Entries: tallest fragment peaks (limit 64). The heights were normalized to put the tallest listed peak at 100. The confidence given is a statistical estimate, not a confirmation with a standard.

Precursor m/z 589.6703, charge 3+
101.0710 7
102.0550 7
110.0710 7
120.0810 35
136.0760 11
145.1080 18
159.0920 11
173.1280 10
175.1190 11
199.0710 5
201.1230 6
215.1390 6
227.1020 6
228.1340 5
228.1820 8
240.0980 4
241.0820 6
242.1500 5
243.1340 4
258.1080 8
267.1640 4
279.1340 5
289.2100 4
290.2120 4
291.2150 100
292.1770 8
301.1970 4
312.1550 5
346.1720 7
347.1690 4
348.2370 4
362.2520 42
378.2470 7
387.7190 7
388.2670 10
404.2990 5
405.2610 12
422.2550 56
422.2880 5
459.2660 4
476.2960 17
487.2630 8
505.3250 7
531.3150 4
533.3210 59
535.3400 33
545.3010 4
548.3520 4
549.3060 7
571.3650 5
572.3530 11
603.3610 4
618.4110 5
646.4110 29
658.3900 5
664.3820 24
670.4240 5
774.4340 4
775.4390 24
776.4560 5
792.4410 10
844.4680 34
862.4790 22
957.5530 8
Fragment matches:
Q immonium: 101.0710
E immonium: 102.0550
F immonium: 120.0810
tag ion: 145.1080
int(SL-28): 173.1280
int(SL): 201.1230
int(LE-28): 215.1390
int(QE-18): 240.0980
int(LQ): 242.1500
int(LE): 243.1340
int(QE): 258.1080
y1: 291.2150
b1: 292.1770
y5-18(2+): 387.7190
b2: 405.2610
y2: 422.2550
a3: 505.3250
b3: 533.3210
y3: 535.3400
a4: 618.4110
b4: 646.4110
y4: 664.3820
y5-18: 774.4340
y5: 792.4410
b6-18: 844.4680
b6: 862.4790
b7-18: 957.5530
Peptide candidates:
1) [+144.1021]-FLQLESLQELMK[+144.1021]: 99%
Calculated monoisotopic mass: 1765.9892 Da
Matched intensity: 65%
Protein's organism: Mus musculus
Neutral mass: 1765.989 Da
Residues whose order the peaks leave open: E5-S6

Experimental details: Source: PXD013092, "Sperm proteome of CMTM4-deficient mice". The specimen is from Mus musculus. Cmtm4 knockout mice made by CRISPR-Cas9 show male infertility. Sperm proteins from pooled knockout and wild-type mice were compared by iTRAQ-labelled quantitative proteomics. Peptides were produced with trypsin as the protease. Spectra from Q Exactive.